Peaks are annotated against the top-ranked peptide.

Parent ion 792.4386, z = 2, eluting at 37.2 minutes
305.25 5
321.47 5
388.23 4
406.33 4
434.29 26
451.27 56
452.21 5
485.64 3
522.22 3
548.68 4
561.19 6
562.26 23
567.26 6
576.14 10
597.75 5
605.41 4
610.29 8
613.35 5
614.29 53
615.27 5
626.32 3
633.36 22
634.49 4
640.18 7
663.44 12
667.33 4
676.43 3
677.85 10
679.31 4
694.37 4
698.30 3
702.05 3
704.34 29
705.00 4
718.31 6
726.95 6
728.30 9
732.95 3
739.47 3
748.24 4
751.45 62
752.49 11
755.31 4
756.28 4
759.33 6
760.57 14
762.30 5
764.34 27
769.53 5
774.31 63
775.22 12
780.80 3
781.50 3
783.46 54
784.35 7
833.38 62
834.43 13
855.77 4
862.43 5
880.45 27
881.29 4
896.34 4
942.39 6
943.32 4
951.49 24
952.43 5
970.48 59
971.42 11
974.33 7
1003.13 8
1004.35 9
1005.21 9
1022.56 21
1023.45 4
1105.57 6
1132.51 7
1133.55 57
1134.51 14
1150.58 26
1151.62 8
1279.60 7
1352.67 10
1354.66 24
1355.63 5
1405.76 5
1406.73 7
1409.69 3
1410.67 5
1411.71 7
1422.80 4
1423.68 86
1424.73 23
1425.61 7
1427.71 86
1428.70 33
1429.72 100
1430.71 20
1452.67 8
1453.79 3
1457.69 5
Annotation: y(1) = 451.27, y(2) = 614.29, y(3) = 751.45, y(4) = 880.45, y(5) = 951.49, y(6) = 1022.56, y(7) = 1150.58, b(2) = 562.26, b(3) = 633.36, b(4) = 704.34, b(5) = 833.38, b(6) = 970.48, b(7) = 1133.55, y(4)-H2O = 862.43, y(7)-H2O = 1132.51, a(1) = 406.33, a(3) = 605.41, a(7) = 1105.57, b(1) or y(1)-NH3 = 434.29, prec-H2O²⁺ = 783.46, y(1) 13C = 452.21, b(3) 13C = 634.49, y(3) 13C = 752.49, b(5) 13C = 834.43, y(4) 13C = 881.29, b(6) 13C = 971.42, y(6) 13C = 1023.45, b(7) 13C = 1134.51, y(7) 13C = 1151.62
Call: [TMTpro]-EQAAEHYK[TMTpro] (confidence 0.99)
Mods: a TMTpro tag on the N-terminus and a TMTpro tag on K8 | Error: +1.6 ppm | Organism: Homo sapiens | Order not fixed by the main ion series: none

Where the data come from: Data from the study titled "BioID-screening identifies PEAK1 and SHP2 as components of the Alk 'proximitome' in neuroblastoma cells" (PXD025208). Species sampled: Homo sapiens. Sample conditions: strain: neuroblastoma cell line expressing inducible ALK-BirA*; material: cells; extract: streptavidin pull-down of biotinylated proteins. Digested with trypsin. Note that the data were acquired on Orbitrap Fusion Lumos with CID fragmentation. Low-resolution MS/MS; allow 0.5 m/z on fragment masses.